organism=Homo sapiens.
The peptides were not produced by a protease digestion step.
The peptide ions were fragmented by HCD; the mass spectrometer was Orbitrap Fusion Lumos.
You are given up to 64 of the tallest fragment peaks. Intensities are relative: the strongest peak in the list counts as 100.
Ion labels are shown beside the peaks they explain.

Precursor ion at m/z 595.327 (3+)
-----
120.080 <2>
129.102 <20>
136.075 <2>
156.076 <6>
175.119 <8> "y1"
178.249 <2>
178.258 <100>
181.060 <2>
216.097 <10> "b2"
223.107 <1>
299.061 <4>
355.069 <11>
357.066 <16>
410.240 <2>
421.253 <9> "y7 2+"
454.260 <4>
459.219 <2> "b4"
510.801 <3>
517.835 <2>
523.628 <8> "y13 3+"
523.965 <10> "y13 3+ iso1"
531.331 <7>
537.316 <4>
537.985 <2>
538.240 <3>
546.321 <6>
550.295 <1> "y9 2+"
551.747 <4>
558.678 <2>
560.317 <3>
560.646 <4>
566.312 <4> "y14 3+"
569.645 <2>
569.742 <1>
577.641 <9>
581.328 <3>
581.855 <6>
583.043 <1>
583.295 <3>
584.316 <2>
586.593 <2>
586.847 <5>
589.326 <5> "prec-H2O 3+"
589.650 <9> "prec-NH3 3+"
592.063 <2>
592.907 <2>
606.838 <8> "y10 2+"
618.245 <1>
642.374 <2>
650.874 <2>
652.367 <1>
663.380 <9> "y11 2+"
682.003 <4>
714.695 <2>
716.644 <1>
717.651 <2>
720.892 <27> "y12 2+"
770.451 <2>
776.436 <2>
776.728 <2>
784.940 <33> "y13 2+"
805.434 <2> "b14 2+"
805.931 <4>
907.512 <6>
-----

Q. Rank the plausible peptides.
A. {"SQKDILEEKRAVPDR": "99%"}